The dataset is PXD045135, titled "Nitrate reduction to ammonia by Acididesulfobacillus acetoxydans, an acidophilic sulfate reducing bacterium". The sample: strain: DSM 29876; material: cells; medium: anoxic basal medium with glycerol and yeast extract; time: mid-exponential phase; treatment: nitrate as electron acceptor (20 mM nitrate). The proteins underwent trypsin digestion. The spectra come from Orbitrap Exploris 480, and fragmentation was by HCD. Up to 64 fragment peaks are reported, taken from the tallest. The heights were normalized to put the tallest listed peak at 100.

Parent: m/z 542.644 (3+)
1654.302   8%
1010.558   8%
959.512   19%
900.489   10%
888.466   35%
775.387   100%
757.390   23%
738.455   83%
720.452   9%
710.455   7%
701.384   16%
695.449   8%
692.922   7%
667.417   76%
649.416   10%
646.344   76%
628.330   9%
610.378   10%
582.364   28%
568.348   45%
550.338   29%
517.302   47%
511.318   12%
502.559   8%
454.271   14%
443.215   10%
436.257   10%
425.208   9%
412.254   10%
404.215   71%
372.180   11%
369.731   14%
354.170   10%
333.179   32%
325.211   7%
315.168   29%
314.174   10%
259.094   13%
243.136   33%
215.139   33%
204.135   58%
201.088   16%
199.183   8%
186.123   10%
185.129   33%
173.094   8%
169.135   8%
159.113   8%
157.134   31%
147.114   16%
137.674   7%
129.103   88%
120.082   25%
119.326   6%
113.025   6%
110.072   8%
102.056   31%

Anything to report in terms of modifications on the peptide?
No, none.

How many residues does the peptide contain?
16 residues.

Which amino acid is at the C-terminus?
K, that is, lysine.

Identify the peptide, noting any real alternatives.
GVKPVSVALEEIAEGK
How sure: firm, 99%
Close rivals: none found

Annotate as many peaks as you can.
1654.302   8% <unassigned>
1010.558   8% <unassigned>
959.512   19% <y9>
900.489   10% <unassigned>
888.466   35% <y8>
775.387   100% <y7>
757.390   23% <unassigned>
738.455   83% <b8>
720.452   9% <b8-H2O>
710.455   7% <a8>
701.384   16% <unassigned>
695.449   8% <unassigned>
692.922   7% <unassigned>
667.417   76% <b7>
649.416   10% <unassigned>
646.344   76% <y6>
628.330   9% <y6-H2O>
610.378   10% <unassigned>
582.364   28% <unassigned>
568.348   45% <b6>
550.338   29% <b6-H2O>
517.302   47% <y5>
511.318   12% <unassigned>
502.559   8% <unassigned>
454.271   14% <internal PVSVA>
443.215   10% <internal ALEE>
436.257   10% <unassigned>
425.208   9% <unassigned>
412.254   10% <internal KPVS>
404.215   71% <y4>
372.180   11% <internal LEE>
369.731   14% <b8++>
354.170   10% <internal LEE-H2O>
333.179   32% <y3>
325.211   7% <b7-H2O++>
315.168   29% <y3-H2O>
314.174   10% <internal ALE>
259.094   13% <internal EE>
243.136   33% <internal LE>
215.139   33% <internal LE-CO>
204.135   58% <y2>
201.088   16% <internal AE>
199.183   8% <unassigned>
186.123   10% <y2-H2O>
185.129   33% <internal AL>
173.094   8% <internal AE-CO>
169.135   8% <unassigned>
159.113   8% <unassigned>
157.134   31% <internal AL-CO>
147.114   16% <y1>
137.674   7% <unassigned>
129.103   88% <a2>
120.082   25% <unassigned>
119.326   6% <unassigned>
113.025   6% <unassigned>
110.072   8% <unassigned>
102.056   31% <E immonium>

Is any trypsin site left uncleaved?
No site was missed.

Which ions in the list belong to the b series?
b6, b7 and b8.

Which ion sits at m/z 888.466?
You are looking at y8 at m/z 888.466, which corresponds to the last 8 residues (LEEIAEGK), charge 1+.